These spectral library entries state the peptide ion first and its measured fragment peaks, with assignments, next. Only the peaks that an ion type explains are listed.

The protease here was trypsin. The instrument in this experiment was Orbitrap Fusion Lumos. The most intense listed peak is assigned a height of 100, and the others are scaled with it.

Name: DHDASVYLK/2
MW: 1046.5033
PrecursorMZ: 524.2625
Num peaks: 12
110.071 21 imm. H
129.102 100 y1-H2O
130.086 29 y1-NH3
136.076 77 imm. Y
147.113 66 y1
225.099 15 a2
253.094 52 b2
260.198 14 y2
466.748 14 y8(2+)
607.250 27 b6-H2O
625.258 14 b6
795.420 32 y7
How sure: 0.98